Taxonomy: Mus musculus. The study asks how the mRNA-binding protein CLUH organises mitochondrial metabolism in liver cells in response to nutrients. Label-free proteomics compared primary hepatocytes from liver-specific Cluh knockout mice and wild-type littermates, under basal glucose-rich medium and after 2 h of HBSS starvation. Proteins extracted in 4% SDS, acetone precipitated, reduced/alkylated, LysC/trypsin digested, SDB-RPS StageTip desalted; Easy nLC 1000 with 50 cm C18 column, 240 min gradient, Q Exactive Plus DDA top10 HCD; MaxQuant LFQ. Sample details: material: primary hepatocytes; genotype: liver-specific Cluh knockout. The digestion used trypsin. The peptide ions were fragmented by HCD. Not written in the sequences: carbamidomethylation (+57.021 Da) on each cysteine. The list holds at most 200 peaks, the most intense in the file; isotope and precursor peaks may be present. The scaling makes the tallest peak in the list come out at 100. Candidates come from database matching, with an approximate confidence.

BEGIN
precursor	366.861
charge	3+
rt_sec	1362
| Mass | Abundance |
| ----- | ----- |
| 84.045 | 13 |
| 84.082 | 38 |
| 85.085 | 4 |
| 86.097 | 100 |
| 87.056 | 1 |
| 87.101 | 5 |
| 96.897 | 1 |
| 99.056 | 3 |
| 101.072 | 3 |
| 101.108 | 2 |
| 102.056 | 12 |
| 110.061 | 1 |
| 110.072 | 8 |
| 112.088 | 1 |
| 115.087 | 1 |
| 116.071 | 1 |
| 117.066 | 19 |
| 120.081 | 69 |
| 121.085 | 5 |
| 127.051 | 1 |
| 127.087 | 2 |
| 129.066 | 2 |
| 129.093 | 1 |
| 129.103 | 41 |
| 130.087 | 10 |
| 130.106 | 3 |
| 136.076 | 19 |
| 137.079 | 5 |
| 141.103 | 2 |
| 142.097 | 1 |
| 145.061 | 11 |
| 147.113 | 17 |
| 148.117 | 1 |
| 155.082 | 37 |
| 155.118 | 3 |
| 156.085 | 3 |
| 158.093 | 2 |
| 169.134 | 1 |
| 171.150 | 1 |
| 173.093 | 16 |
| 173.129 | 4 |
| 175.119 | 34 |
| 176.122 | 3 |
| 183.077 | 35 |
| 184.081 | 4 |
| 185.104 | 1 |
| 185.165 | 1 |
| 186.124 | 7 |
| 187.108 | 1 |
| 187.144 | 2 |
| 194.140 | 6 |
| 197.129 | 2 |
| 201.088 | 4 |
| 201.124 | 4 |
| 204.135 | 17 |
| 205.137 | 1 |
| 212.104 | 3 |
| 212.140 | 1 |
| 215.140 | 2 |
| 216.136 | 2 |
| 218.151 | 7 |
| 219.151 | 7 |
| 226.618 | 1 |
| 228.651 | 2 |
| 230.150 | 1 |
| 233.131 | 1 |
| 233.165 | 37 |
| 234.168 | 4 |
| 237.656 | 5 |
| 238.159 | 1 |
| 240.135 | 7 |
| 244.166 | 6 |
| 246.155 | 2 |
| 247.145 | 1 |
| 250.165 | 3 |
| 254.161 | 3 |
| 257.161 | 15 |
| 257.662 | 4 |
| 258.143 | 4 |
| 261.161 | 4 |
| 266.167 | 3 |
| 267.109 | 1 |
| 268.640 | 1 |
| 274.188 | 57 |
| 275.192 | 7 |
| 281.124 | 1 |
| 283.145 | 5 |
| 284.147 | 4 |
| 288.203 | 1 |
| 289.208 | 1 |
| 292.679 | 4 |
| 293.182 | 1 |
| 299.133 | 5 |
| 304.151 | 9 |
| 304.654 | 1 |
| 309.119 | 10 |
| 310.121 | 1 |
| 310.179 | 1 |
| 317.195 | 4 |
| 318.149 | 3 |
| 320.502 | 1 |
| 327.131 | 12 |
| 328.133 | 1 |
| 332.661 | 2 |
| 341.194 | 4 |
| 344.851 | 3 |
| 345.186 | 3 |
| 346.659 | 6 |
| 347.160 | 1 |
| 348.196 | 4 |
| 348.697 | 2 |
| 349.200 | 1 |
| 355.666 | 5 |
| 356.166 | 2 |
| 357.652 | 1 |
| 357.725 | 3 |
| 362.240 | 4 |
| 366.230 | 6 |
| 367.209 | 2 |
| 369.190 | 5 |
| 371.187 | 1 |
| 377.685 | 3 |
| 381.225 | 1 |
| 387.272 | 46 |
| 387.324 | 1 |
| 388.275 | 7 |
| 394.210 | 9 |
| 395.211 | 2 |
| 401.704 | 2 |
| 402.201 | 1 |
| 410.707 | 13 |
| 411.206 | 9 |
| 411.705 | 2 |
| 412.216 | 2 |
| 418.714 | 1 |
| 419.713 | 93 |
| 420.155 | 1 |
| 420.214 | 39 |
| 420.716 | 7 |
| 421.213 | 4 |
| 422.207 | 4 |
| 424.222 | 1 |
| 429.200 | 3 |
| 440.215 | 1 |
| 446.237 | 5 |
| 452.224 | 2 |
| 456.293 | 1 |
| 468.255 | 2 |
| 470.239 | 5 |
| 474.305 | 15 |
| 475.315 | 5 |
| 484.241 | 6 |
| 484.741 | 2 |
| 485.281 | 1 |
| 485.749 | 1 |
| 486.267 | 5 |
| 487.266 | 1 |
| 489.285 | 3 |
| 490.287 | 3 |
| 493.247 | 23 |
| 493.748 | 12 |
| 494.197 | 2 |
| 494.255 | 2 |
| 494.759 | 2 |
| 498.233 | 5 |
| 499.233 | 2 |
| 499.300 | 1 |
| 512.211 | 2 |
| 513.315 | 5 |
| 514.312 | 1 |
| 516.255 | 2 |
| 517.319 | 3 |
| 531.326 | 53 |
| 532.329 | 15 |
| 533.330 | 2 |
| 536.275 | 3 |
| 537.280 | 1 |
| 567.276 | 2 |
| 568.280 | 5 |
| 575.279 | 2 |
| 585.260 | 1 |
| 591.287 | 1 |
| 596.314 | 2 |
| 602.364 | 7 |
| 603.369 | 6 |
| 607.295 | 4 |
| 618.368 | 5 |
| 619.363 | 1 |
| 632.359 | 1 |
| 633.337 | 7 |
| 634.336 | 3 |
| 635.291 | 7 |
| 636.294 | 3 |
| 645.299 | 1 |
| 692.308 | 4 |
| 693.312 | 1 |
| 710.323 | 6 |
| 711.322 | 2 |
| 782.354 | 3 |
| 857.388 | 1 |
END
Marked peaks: y1 +K at 147.113, y2 +G at 204.135, y3 +H at 341.194, y4 +E at 470.239, y5 +D at 585.260, y6^2 +R at 371.187, y7^2 +P at 419.713, y8^2 +F at 493.247, b2 +LF at 261.161, y1-H2O at 129.103, y1-NH3 at 130.087, y2-H2O at 186.124, y2-NH3 at 187.108, y4-H2O at 452.224, y4-H2O^2 at 226.618, y7-H2O^2 at 410.707, y8-H2O^2 at 484.241, a2 at 233.165, internal PRD at 369.190, internal PRDE at 498.233, internal FPRD at 516.255, internal PRDEH at 635.291, internal PRDEHG at 692.308, E-H2O immonium at 84.045, K-NH3 immonium at 84.082, L/I immonium at 86.097, K immonium at 101.108, E immonium at 102.056, H immonium at 110.072, R-NH3 immonium at 112.088, F immonium at 120.081, K-NH3 immonium+i at 85.085, L/I immonium+i at 87.101, F immonium+i at 121.085, y1-H2O+i at 130.106, y1+i at 148.117, y2+i at 205.137, a2+i at 234.168, y7-H2O^2+i at 411.206, y7-H2O^2+2i at 411.705, y7^2+i at 420.214, y7^2+2i at 420.716, y7^2+3i at 421.213, y8-H2O^2+i at 484.741, y8^2+i at 493.748, internal PRDE+i at 499.233, internal PRDEH+i at 636.294, internal PRDEHG+i at 693.312
Proposed sequence: LFPRDEHGK (almost certain, 99%)
Mods: none
Theoretical neutral mass: 1097.5618 Da
Backbone bonds with an ion: 8 of 8
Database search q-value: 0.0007
Protein: 3-alpha-hydroxysteroid dehydrogenase type 1 (Akr1c14, Q91WT7)
Position in protein: 128-136
Taxon: Mus musculus
Observed mass: 1097.561 Da